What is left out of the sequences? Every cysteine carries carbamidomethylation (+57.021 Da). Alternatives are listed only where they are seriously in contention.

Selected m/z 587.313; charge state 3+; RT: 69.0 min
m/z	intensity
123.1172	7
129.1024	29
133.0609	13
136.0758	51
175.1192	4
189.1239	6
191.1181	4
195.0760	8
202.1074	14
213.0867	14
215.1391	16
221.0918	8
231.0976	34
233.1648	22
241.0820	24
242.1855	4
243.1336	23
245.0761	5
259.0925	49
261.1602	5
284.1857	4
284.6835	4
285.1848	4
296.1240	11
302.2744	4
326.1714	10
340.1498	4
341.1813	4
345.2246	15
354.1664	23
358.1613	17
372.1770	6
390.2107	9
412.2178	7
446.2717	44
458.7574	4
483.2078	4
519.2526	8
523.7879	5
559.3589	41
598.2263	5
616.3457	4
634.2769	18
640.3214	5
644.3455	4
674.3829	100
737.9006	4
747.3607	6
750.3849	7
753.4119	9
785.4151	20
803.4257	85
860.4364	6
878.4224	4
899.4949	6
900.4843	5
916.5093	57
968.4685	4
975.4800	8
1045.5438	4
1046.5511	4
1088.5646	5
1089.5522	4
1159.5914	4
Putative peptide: FLPDKAIDLIDEGSAR
Match confidence: 0.90
Mods: none
Formula: C78H126N20O26
Monoisotopic mass: 1758.9152 Da
Share of listed intensity explained: 12%
Bond coverage: 11 of 15
Protein match: ATP-dependent Clp protease ATP-binding subunit clpA homolog (clpC, D1J7B8)
Measured neutral mass: 1758.917 Da
Annotated peaks:
123.1172	7	n/a
129.1024	29	n/a
133.0609	13	n/a
136.0758	51	n/a
175.1192	4	y1
189.1239	6	n/a
191.1181	4	n/a
195.0760	8	n/a
202.1074	14	n/a
213.0867	14	n/a
215.1391	16	n/a
221.0918	8	n/a
231.0976	34	n/a
233.1648	22	a2
241.0820	24	n/a
242.1855	4	n/a
243.1336	23	n/a
245.0761	5	n/a
259.0925	49	n/a
261.1602	5	b2
284.1857	4	n/a
284.6835	4	n/a
285.1848	4	n/a
296.1240	11	n/a
302.2744	4	n/a
326.1714	10	n/a
340.1498	4	n/a
341.1813	4	n/a
345.2246	15	n/a
354.1664	23	n/a
358.1613	17	n/a
372.1770	6	n/a
390.2107	9	y4
412.2178	7	n/a
446.2717	44	n/a
458.7574	4	n/a
483.2078	4	n/a
519.2526	8	y5
523.7879	5	n/a
559.3589	41	n/a
598.2263	5	n/a
616.3457	4	n/a
634.2769	18	y6
640.3214	5	n/a
644.3455	4	y12++
674.3829	100	n/a
737.9006	4	n/a
747.3607	6	y7
750.3849	7	y14++
753.4119	9	n/a
785.4151	20	n/a
803.4257	85	n/a
860.4364	6	y8
878.4224	4	n/a
899.4949	6	n/a
900.4843	5	b8
916.5093	57	n/a
968.4685	4	n/a
975.4800	8	y9
1045.5438	4	n/a
1046.5511	4	n/a
1088.5646	5	y10
1089.5522	4	n/a
1159.5914	4	y11
Further peaks fit a co-eluting peptide: EELEDLTRGL/2 at m/z 587.80, with 189.1239 y2 | 259.0925 b2 | 345.2246 y3 | 372.1770 b3 | 446.2717 y4 | 559.3589 y5 | 674.3829 y6 | 803.4257 y7 | 916.5093 y8

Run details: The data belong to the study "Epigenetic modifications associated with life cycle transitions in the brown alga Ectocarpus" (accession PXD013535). The sample was obtained from Ectocarpus siliculosus. Conditions of this sample: strain: Ec32; material: histones from isolated nuclei; extract: acid-extracted histones, SDS-PAGE gel band, protease digest. Proteolytic enzyme: trypsin. How were the spectra acquired? On Q Exactive HF-X, using HCD.